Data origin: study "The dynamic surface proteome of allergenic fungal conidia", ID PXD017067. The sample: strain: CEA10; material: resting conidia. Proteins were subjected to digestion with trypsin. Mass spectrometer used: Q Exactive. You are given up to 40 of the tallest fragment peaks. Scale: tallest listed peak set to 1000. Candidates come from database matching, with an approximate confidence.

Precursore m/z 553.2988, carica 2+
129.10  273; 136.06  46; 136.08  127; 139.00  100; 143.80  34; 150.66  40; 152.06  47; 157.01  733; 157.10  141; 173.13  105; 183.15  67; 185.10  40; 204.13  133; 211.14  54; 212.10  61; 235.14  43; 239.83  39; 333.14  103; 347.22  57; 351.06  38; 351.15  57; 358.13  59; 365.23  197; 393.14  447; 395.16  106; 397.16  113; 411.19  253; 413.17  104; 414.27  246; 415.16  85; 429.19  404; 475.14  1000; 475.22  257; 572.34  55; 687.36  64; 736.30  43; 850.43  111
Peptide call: GVVYDSAPIGK, high
Mods: none
Formula: C50H80N12O16
Calculated monoisotopic mass: 1104.5815 Da
Precursor mass error: +1.4 ppm
Backbone bonds with an ion: 6 of 10
Protein match: Neutral ceramidase (AFUA_1G06470, Q4WJC4)
Observed mass: 1104.583 Da
Stretches of unproven order: G1-V2, S6-A7, P8-I9, G10-K11
Ion assignments:
129.10  273 = a2; 136.06  46 = unassigned; 136.08  127 = immonium Y; 139.00  100 = unassigned; 143.80  34 = unassigned; 150.66  40 = unassigned; 152.06  47 = unassigned; 157.01  733 = unassigned; 157.10  141 = b2; 173.13  105 = unassigned; 183.15  67 = unassigned; 185.10  40 = unassigned; 204.13  133 = y2; 211.14  54 = unassigned; 212.10  61 = unassigned; 235.14  43 = unassigned; 239.83  39 = unassigned; 333.14  103 = unassigned; 347.22  57 = unassigned; 351.06  38 = unassigned; 351.15  57 = unassigned; 358.13  59 = unassigned; 365.23  197 = unassigned; 393.14  447 = unassigned; 395.16  106 = unassigned; 397.16  113 = unassigned; 411.19  253 = unassigned; 413.17  104 = unassigned; 414.27  246 = y4; 415.16  85 = unassigned; 429.19  404 = unassigned; 475.14  1000 = unassigned; 475.22  257 = unassigned; 572.34  55 = y6; 687.36  64 = y7; 736.30  43 = unassigned; 850.43  111 = y8